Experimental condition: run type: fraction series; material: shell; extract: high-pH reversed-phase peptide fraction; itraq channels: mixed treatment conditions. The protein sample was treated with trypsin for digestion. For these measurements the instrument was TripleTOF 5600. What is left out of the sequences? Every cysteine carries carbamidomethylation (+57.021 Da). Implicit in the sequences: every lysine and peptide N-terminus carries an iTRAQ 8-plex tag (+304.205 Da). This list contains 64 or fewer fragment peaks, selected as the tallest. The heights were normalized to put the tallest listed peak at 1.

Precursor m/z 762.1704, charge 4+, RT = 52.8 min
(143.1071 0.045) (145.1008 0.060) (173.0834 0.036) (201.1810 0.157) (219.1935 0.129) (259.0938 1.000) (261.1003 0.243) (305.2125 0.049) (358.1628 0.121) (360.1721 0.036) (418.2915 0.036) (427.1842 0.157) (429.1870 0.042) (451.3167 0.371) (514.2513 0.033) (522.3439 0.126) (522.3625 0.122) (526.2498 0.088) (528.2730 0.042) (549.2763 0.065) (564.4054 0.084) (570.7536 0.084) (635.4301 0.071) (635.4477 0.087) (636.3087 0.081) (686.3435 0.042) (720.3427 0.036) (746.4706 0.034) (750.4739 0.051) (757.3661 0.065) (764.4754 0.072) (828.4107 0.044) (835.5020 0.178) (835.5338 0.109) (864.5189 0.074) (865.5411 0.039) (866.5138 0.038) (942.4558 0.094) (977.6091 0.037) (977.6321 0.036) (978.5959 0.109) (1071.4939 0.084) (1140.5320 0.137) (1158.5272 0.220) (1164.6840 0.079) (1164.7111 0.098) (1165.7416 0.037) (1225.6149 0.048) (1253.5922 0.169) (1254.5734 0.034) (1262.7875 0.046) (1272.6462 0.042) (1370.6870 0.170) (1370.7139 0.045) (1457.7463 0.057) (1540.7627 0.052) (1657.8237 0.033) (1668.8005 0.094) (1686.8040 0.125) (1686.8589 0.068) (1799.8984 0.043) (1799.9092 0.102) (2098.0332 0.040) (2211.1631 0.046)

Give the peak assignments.
305.2125 is tag ion, 451.3167 is y1, 522.3625 is y2, 549.2763 is b2, 570.7536 is b8-H2O²⁺, 635.4477 is y3, 636.3087 is b9²⁺, 686.3435 is b3, 720.3427 is b11-H2O²⁺, 746.4706 is y4-H2O, 757.3661 is b4, 764.4754 is y4, 828.4107 is b5, 835.5338 is y5, 942.4558 is b6, 1071.4939 is b7, 1140.5320 is b8-H2O, 1158.5272 is b8, 1253.5922 is b9-H2O, 1254.5734 is b9-NH3, 1370.6870 is b10, 1457.7463 is b11, 1540.7627 is b12-H2O, 1668.8005 is b13-H2O, 1686.8040 is b13, 1799.9092 is b14, 2098.0332 is b17, 2211.1631 is b18

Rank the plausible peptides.
EDHAANESLVSTQILANIAELAK, probability 0.99